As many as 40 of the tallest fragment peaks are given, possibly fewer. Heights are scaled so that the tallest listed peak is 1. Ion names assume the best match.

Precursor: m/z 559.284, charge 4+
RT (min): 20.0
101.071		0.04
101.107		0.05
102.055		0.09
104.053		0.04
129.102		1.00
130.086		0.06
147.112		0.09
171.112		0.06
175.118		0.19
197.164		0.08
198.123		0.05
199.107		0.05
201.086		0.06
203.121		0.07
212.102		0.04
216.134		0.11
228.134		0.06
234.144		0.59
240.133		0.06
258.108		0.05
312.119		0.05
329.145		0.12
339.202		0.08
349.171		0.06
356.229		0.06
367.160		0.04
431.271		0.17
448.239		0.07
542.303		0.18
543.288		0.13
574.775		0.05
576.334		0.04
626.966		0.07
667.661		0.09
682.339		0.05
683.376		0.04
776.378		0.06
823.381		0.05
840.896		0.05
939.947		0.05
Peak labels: y1-H2O (129.10) | y2 (234.14) | y2-H2O (216.13) | imm. E (102.06) | y1 (147.11) | b18^3+ (667.66) | b3-NH3 (339.20) | y17^3+ (626.97) | y4 (448.24) | y14^2+ (776.38) | b3 (356.23) | y3 (349.17) | y1-NH3 (130.09) | y10^2+ (574.78) | y15^2+ (840.90) | a1 (101.11) | y12^2+ (682.34) | y17^2+ (939.95) | y5 (576.33) | b6 (683.38)
Best hit: KINPTESTSKAEENEKVDSK (very high)
Monoisotopic mass: 2233.1074 Da
Observed mass: 2233.107 Da
Order taken from the database: K1-N3, P4-T5, S7-T8, S9-K10, A11-E15

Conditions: The biological material was derived from Homo sapiens. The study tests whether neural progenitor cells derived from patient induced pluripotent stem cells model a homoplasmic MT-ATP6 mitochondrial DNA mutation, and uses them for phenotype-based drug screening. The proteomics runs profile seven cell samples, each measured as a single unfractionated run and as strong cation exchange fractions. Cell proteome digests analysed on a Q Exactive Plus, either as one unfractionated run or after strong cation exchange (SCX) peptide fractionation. Recorded for this sample: method: strong cation exchange fractionation; extract: strong cation exchange peptide fraction; fraction: SCX fraction 5. Digest: trypsin. Acquired with HCD fragmentation.